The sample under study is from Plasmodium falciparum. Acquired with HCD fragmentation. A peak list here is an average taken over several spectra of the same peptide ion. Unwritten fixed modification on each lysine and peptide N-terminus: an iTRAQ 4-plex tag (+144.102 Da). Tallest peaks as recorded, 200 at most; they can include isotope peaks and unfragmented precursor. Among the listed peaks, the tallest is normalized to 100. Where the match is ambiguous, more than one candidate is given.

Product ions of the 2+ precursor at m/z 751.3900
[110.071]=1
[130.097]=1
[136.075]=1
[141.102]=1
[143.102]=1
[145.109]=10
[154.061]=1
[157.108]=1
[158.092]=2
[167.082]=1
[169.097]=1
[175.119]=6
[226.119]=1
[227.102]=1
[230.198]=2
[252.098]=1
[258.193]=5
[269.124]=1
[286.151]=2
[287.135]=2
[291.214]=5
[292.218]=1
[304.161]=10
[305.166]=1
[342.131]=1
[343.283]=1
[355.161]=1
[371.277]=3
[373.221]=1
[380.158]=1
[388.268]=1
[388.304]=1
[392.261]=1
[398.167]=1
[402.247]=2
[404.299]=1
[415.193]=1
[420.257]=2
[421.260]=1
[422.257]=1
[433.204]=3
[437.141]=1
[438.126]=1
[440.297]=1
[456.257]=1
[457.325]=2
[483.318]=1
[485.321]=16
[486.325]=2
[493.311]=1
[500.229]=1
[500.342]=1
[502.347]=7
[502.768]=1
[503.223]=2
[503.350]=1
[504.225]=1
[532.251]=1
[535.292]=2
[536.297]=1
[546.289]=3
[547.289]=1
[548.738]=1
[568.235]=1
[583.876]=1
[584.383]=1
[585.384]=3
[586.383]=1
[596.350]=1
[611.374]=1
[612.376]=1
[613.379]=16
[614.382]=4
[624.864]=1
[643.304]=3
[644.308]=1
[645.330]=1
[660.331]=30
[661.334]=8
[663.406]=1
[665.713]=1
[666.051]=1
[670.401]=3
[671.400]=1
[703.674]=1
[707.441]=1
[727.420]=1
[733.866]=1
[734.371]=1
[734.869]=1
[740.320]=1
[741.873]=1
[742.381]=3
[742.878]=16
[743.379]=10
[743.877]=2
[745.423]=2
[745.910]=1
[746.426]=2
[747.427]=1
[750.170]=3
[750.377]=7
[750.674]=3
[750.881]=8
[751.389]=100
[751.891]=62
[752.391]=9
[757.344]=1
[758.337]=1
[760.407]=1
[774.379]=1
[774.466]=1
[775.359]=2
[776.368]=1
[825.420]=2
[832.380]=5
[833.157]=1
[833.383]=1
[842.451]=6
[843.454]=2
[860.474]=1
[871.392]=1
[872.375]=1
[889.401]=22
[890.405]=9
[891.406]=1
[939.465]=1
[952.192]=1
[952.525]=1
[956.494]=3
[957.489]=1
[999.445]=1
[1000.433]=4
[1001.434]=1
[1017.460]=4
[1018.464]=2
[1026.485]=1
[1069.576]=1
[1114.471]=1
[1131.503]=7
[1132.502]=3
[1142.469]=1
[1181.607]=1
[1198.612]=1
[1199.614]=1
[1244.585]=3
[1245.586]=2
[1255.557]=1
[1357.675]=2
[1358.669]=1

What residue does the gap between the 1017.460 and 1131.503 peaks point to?
A residue mass of 114.043, that of asparagine (N), matches the observed gap of 114.043.

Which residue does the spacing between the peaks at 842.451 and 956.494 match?
For a gap of 114.043, the match is asparagine (N), with residue mass 114.043.

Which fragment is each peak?
175.12: y1 +R; 304.16: y2 +E; 433.20: y3 +E; 546.29: y4 +L; 660.33: y5 +N; 775.36: y6 +D; 832.38: y7 +G; 889.40: y8 +G; 1017.46: y9 +Q; 1131.50: y10 +N; 1244.59: y11 +I; 258.19: b1 +L; 371.28: b2 +I; 485.32: b3 +N; 613.38: b4 +Q; 670.40: b5 +G; 727.42: b6 +G; 842.45: b7 +D; 956.49: b8 +N; 1069.58: b9 +L; 1198.61: b10 +E; 157.11: y1-H2O; 158.09: y1-NH3; 286.15: y2-H2O; 287.14: y2-NH3; 415.19: y3-H2O; 643.30: y5-NH3; 757.34: y6-H2O; 758.34: y6-NH3; 871.39: y8-H2O; 872.38: y8-NH3; 999.45: y9-H2O; 1000.43: y9-NH3; 500.23: y9-H2O 2+; 1114.47: y10-NH3; 596.35: b4-NH3; 825.42: b7-NH3; 939.47: b8-NH3; 230.20: a1; 343.28: a2; 457.33: a3; 585.38: a4; 742.38: precursor-H2O 2+; 742.88: precursor-NH3 2+; 751.39: precursor 2+; 145.11: whole tag; 305.17: y2 M+1; 486.33: b3 M+1; 547.29: y4 M+1; 586.38: a4 M+1; 614.38: b4 M+1; 644.31: y5-NH3 M+1; 661.33: y5 M+1; 671.40: b5 M+1; 743.38: precursor-NH3 2+ M+1; 743.88: precursor-NH3 2+ M+2; 751.89: precursor 2+ M+1; 752.39: precursor 2+ M+2; 776.37: y6 M+1; 833.38: y7 M+1; 843.45: b7 M+1; 890.41: y8 M+1; 891.41: y8 M+2; 957.49: b8 M+1; 1001.43: y9-NH3 M+1; 1018.46: y9 M+1; 1132.50: y10 M+1; 1199.61: b10 M+1; 1245.59: y11 M+1

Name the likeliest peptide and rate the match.
LINQGGDNLEER (almost certain)